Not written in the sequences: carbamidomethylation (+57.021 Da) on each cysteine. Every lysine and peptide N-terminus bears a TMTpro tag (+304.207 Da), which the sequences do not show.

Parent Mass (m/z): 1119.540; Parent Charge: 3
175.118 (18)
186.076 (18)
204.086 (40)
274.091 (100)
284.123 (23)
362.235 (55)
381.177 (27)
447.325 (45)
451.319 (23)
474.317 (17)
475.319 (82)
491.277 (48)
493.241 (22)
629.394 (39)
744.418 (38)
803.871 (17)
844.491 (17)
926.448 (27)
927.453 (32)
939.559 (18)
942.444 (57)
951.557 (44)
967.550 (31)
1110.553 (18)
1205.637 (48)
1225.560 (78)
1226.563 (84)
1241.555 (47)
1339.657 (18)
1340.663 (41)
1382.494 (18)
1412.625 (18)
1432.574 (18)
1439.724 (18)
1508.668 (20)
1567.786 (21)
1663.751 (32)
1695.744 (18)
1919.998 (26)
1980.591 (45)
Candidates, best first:
* GLPGPPGAP[Oxidation]GP[Oxidation]QGFQGPPGEPGEP[Oxidation]GASGPMGPR [0.10]
* GLPGPP[Oxidation]GAP[Oxidation]GPQGFQGPPGEPGEPGASGPM[Oxidation]GPR [0.05]
* GLPGPPGAP[Oxidation]GPQGFQGPP[Oxidation]GEPGEPGASGPM[Oxidation]GPR [0.05]
* GLPGPPGAP[Oxidation]GPQGFQGPPGEP[Oxidation]GEPGASGPM[Oxidation]GPR [0.05]
The peaks do not settle the modification site.
Peak labels (first sequence):
175.118 (18) [y1]
186.076 (18) [?]
204.086 (40) [?]
274.091 (100) [?]
284.123 (23) [internal-P[Oxidation]GP[Oxidation]]
362.235 (55) [b1]
381.177 (27) [internal-PPGE]
447.325 (45) [a2]
451.319 (23) [?]
474.317 (17) [?]
475.319 (82) [b2]
491.277 (48) [?]
493.241 (22) [internal-PPGAP[Oxidation]G]
629.394 (39) [b4]
744.418 (38) [?]
803.871 (17) [?]
844.491 (17) [?]
926.448 (27) [?]
927.453 (32) [?]
939.559 (18) [?]
942.444 (57) [y10]
951.557 (44) [b8]
967.550 (31) [?]
1110.553 (18) [?]
1205.637 (48) [?]
1225.560 (78) [y13]
1226.563 (84) [y13 M+1]
1241.555 (47) [?]
1339.657 (18) [?]
1340.663 (41) [?]
1382.494 (18) [?]
1412.625 (18) [?]
1432.574 (18) [?]
1439.724 (18) [?]
1508.668 (20) [y16]
1567.786 (21) [?]
1663.751 (32) [?]
1695.744 (18) [?]
1919.998 (26) [?]
1980.591 (45) [?]

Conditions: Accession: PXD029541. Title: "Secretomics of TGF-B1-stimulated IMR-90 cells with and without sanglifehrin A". Organism(s): Homo sapiens. Conditions of this sample: strain: IMR-90; material: lung fibroblast culture supernatant (secretome); method: TMT multiplexed, Orbitrap Fusion Lumos; extract: tryptic peptides. Proteolysis: trypsin.